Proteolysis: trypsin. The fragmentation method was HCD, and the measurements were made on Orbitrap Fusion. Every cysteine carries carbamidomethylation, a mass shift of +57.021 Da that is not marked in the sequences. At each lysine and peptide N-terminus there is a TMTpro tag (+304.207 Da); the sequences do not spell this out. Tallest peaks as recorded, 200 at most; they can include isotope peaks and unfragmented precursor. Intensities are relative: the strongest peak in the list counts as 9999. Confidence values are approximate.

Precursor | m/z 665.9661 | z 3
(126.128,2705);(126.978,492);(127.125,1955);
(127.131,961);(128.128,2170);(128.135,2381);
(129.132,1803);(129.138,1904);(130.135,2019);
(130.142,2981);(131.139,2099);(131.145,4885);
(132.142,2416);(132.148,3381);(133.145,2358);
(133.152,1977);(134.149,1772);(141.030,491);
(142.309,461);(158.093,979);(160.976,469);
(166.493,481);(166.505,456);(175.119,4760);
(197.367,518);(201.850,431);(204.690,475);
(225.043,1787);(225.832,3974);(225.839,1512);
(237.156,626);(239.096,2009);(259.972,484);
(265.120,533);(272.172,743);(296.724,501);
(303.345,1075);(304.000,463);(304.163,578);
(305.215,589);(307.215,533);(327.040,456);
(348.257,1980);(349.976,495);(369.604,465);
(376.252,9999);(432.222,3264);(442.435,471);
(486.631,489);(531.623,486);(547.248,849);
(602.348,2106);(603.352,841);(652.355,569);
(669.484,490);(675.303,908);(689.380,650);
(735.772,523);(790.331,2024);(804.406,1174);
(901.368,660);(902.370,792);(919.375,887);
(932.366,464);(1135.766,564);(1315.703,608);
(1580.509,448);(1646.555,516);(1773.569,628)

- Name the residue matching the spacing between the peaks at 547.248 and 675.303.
  The gap equals 128.055 and corresponds to glutamine (Q), which has a residue mass of 128.059.

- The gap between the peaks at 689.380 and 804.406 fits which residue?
  Gap of 115.026 observed, consistent with residue mass 115.027 for aspartate (D).

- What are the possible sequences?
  {"APESDTGDEDQDQER": "confident, 99%"}

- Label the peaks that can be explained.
  126.13 reporter ion | 127.13 reporter ion | 127.13 reporter ion | 128.13 reporter ion | 128.14 reporter ion | 129.13 reporter ion | 129.14 reporter ion | 130.14 reporter ion | 130.14 reporter ion | 131.14 reporter ion | 131.15 reporter ion | 132.14 reporter ion | 132.15 reporter ion | 133.15 reporter ion | 133.15 reporter ion | 134.15 reporter ion | 158.09 y1-NH3 | 175.12 y1 | 265.12 y4-H2O^2 | 304.16 y2 | 305.22 whole tag | 348.26 a1 | 376.25 b1 | 432.22 y3 | 547.25 y4 | 602.35 b3 | 603.35 b3 M+1 | 675.30 y5 | 689.38 b4 | 790.33 y6 | 804.41 b5 | 901.37 y7-H2O | 919.38 y7

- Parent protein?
  Band 4.1-like protein 1 (Epb41l1, Q9WTP0), residues 575 to 589.